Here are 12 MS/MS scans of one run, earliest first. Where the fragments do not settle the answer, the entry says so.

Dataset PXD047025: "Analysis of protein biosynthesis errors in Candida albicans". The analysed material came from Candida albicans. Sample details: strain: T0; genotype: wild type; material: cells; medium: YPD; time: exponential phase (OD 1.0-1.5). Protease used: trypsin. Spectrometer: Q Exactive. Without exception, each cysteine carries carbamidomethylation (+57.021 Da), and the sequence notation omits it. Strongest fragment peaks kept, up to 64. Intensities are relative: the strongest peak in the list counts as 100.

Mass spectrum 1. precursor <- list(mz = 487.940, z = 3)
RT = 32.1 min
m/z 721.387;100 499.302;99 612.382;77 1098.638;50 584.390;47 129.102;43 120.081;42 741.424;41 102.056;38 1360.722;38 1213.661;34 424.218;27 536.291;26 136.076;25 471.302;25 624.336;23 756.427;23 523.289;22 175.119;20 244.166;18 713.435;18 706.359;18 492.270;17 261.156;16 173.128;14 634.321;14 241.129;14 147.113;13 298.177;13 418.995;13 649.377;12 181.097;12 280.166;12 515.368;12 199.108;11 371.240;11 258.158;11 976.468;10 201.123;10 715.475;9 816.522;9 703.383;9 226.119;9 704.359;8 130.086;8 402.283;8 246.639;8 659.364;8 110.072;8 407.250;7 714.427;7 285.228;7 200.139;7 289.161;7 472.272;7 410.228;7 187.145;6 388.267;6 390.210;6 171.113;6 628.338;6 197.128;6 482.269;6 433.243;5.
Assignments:
721.387  y6
499.302  b4
612.382  b5
584.390  a5
129.102  y1-H2O
741.424  b6
102.056  imm. E
424.218  y3
136.076  imm. Y
471.302  a4
624.336  y5
523.289  y4
713.435  a6
261.156  y2
173.128  int TV-CO
241.129  b2-NH3
147.113  y1
298.177  int PTV
181.097  int PT-H2O
280.166  int PTV-H2O
199.108  int PT
371.240  b3
258.158  b2
201.123  int TV
703.383  y6-H2O
704.359  y6-NH3
130.086  y1-NH3
171.113  int PT-CO
Best candidate: TRIQLEPTVYNK
Estimated probability: 0.99
Also possible: none in contention

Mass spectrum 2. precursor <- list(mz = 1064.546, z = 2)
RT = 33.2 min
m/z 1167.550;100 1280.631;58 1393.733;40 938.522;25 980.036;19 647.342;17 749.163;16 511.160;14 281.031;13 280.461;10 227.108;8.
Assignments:
1167.550  y10
1280.631  y11
1393.733  y12
647.342  y5
Best candidate: TSGNYVIIIGHNPDENKTR
Estimated probability: 0.60
Also possible: none in contention

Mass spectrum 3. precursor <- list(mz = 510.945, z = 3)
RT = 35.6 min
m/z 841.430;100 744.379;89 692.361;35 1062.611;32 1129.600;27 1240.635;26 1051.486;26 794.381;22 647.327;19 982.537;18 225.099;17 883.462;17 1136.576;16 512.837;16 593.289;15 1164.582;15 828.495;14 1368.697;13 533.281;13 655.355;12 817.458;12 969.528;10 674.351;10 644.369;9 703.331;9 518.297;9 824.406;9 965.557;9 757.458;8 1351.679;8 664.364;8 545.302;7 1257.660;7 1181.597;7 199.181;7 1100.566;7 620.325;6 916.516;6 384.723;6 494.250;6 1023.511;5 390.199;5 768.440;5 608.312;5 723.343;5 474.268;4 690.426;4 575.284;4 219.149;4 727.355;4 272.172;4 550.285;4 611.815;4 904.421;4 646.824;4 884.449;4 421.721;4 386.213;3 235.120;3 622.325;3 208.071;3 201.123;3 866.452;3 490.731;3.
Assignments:
1062.611  y10
225.099  b2
828.495  y8
644.369  y6
703.331  b6
965.557  y9
757.458  y7
545.302  y5
474.268  y4
Best candidate: SHPFPHAIVAGIER
Estimated probability: 0.90
Also possible: none in contention
Likely co-fragmented peptide: FGKNM[Oxidation]KEEALQQFVDLHKNEK, charge 5, m/z 510.66; its peaks: y3 390.199, y4 518.297, y5 655.355, y6 768.440, y7 883.462, y8 982.537, b9 1051.486, y9 1129.600, b10 1164.582, y10 1257.660

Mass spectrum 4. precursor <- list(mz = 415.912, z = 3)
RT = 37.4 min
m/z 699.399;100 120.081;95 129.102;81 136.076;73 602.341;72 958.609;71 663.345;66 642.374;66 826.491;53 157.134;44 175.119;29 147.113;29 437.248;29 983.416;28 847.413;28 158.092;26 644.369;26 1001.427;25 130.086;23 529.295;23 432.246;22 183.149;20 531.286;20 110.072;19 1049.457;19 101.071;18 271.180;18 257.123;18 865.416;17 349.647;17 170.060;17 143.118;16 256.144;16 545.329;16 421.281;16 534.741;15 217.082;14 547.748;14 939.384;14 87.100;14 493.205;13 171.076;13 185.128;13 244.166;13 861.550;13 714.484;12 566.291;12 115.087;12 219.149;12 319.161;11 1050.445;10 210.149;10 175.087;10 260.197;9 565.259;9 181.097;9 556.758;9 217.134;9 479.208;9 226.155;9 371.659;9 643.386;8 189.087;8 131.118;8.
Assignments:
120.081  imm. F
129.102  y1-H2O
958.609  y8
147.113  y1
130.086  y1-NH3
217.082  b2
861.550  y7
714.484  y6
260.197  y2
189.087  a2
Best candidate: TDAPFNKVILK
Estimated probability: 0.99
Also possible: none in contention

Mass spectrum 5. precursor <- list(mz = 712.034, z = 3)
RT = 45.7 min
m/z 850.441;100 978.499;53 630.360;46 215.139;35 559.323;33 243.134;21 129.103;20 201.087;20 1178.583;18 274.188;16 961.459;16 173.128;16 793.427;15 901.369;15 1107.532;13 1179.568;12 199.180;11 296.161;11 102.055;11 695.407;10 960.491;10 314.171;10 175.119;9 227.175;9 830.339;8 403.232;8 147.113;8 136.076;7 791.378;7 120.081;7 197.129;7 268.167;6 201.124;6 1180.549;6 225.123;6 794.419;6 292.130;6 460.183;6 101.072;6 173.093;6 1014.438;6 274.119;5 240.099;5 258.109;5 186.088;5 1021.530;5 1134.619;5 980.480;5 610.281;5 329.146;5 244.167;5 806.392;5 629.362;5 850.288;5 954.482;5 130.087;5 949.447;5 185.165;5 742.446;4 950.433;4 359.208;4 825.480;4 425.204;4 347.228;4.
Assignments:
129.103  y1-H2O
102.055  imm. E
147.113  y1
791.378  y7
629.362  b7
130.087  y1-NH3
949.447  y9
742.446  b8
825.480  b9-H2O
347.228  y3
Best candidate: KTSAVAALTEVNSADEAELSK
Estimated probability: 0.90
Also possible: none in contention
Likely co-fragmented peptide: ELAEQGYAGVEVR, charge 2, m/z 710.86; its peaks: y1 175.119, b2 243.134, y2 274.188, b3 314.171, y3 403.232, y5 559.323, y6 630.360, y8 850.441, y9 978.499, y11 1178.583

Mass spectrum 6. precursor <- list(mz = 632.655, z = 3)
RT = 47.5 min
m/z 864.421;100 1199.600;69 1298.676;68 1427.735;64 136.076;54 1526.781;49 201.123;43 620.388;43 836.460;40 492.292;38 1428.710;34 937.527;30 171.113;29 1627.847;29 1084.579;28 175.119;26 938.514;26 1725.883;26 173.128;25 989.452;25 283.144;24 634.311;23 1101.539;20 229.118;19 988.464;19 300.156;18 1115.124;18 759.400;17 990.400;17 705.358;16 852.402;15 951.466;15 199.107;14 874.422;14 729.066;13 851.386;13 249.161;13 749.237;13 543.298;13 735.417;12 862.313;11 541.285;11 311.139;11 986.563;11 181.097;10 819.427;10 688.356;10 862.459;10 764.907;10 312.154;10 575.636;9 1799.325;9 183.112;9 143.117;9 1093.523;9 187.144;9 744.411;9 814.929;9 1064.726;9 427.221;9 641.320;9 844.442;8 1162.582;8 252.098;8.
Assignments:
1199.600  y10
1298.676  y11
1427.735  y12
1526.781  y13
620.388  y5
836.460  y7
492.292  y4
937.527  y8
1627.847  y14
1084.579  y9
175.119  y1
705.358  y12-H2O++
852.402  b16-H2O++
735.417  y6
819.427  y7-NH3
575.636  y15+++
427.221  int PTVE
641.320  y11-NH3++
252.098  b3-NH3
Best candidate: GNPTVEVDFTTDKGLFR
Estimated probability: 0.99
Also possible: none in contention

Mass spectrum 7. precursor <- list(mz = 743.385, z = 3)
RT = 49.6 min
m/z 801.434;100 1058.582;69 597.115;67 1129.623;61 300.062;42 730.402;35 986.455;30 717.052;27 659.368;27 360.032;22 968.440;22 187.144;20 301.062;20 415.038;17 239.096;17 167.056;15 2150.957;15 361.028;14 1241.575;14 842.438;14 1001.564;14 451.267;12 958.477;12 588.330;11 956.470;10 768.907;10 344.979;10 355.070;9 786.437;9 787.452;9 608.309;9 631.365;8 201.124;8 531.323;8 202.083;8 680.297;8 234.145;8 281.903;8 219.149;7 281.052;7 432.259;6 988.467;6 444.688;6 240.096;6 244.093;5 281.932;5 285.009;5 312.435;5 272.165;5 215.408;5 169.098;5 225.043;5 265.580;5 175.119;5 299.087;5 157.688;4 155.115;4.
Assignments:
801.434  y7
1058.582  y10
1129.623  y11
730.402  y6
986.455  b10
659.368  y5
968.440  b10-H2O
1001.564  y9
451.267  y3
588.330  y4
201.124  int SI
244.093  int DQ
272.165  int ASI
175.119  y1
Best candidate: GVDNKDQAASIAGSIAAAHYIR
Estimated probability: 0.90
Also possible: none in contention

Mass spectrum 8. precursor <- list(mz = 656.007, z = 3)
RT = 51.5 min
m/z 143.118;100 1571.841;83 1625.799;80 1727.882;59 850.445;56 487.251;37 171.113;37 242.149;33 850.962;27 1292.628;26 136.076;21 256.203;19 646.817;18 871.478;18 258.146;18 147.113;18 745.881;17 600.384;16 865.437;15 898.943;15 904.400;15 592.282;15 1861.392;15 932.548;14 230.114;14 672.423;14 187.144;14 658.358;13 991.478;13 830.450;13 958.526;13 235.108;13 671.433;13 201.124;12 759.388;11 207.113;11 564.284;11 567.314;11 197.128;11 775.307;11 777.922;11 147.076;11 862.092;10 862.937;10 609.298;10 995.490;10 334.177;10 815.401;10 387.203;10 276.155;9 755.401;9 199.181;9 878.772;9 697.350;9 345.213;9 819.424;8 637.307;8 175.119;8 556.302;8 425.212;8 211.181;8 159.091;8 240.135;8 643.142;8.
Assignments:
143.118  a2
1625.799  y14
171.113  b2
242.149  b3
1292.628  y11
646.817  y11++
258.146  y2-H2O
147.113  y1
830.450  b9-H2O
958.526  b10-H2O
862.937  y15++
334.177  int VSF
276.155  y2
Best candidate: GLAVSFVSSKEDEEVLEK
Estimated probability: 0.90
Also possible: none in contention

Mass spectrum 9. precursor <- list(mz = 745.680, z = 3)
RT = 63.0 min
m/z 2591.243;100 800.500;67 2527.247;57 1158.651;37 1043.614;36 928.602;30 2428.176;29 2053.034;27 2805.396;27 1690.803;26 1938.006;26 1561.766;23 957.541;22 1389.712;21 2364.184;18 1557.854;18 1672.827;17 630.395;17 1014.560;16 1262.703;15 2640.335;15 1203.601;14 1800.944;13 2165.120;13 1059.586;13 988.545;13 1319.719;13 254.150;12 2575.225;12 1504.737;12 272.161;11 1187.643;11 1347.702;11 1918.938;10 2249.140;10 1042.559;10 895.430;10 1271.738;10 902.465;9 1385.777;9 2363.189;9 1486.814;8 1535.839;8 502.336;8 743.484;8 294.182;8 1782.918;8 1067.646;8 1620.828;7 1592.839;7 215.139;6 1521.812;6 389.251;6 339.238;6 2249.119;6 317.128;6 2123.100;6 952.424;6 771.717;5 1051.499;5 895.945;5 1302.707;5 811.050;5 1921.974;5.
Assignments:
1690.803  y15
1561.766  y14
1389.712  y12
1203.601  y10
1504.737  y13
1918.938  y17
895.430  y16++
294.182  y2
317.128  b3
Best candidate: MGQEVEGDSVGDEFKGYIFK
Estimated probability: 0.90
Also possible: none in contention
Likely co-fragmented peptide: VATLYDM[Oxidation]IDHQDATNLDDKGLQLTIR, charge 4, m/z 744.62; its peaks: b3 272.161, y3 389.251, y4 502.336, y5 630.395, y6 743.484, y7 800.500, y8 928.602, y10 1158.651, y11 1271.738, y12 1385.777, y16 1800.944, y17 1938.006, y18 2053.034, y21 2428.176, y22 2591.243, y24 2805.396

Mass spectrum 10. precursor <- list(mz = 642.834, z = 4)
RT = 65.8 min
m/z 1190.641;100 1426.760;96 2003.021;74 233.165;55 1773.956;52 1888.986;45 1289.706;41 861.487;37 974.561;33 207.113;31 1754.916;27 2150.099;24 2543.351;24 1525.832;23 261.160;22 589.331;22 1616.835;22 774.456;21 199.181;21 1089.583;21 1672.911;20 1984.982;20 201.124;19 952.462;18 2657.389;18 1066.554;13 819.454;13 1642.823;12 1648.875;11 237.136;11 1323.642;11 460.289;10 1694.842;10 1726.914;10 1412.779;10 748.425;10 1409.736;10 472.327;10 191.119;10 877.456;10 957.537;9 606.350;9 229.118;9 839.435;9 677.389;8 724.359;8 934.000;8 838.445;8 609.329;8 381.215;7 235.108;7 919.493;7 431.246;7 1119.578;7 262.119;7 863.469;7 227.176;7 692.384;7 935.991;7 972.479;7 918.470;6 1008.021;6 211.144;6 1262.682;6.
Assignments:
1190.641  y11
1426.760  y13
2003.021  y18
233.165  a2
1773.956  y16
1888.986  y17
1289.706  y12
861.487  y8
974.561  y9
207.113  int SF-CO
2150.099  y19
1525.832  y14
261.160  b2
589.331  y5
774.456  y7
1089.583  y10
1672.911  y15
1984.982  y18-H2O
201.124  int VT
1066.554  y19-H2O++
237.136  int VH
460.289  y4
1409.736  y13-NH3
957.537  y9-NH3
229.118  int DL
235.108  int SF
431.246  y8++
262.119  int FN
935.991  y17-H2O++
Best candidate: IFASFNDTFVHVTDLSGKETIAR
Estimated probability: 0.99
Also possible: none in contention

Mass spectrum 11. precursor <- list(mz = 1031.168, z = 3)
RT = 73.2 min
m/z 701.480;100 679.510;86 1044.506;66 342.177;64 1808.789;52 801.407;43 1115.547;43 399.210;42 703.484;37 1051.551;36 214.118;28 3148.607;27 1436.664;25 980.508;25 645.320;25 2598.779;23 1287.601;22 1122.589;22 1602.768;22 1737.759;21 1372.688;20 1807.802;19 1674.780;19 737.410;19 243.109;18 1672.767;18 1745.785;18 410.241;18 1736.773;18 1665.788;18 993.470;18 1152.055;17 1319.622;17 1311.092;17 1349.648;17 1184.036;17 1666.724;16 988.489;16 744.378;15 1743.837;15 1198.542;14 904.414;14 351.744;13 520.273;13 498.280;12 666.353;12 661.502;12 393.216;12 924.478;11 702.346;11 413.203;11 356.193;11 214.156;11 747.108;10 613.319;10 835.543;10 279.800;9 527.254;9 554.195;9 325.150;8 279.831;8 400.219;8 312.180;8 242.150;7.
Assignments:
1044.506  y9
342.177  b3
801.407  y7
1115.547  y10
399.210  y3
1051.551  y10-CH4SO
214.118  b2
1436.664  y13
980.508  y9-CH4SO
645.320  y5
1122.589  y11-CH4SO
1807.802  y17
737.410  y7-CH4SO
1736.773  y16
1349.648  y12
744.378  y6
904.414  y17++
498.280  y4
356.193  int NQI
613.319  b6
325.150  b3-NH3
400.219  int QIGT
312.180  y2
Best candidate: VNQIGTLTESIQAANDSYAAGWGVM[Oxidation]VSHR
Estimated probability: 0.99
Also possible: none in contention

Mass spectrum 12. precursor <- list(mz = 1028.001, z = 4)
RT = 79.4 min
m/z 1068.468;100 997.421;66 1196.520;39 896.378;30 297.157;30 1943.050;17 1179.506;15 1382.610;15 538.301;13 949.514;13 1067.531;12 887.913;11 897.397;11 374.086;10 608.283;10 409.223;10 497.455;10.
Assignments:
1068.468  y9
997.421  y8
1196.520  y10
896.378  y7
297.157  b3
1179.506  y10-NH3
1382.610  y11
538.301  b5
409.223  y3
Best candidate: PAQLQVNTDYFTLNNGNKIPAVGLGTWQATNEDEAYR
Estimated probability: 0.60
Also possible: none in contention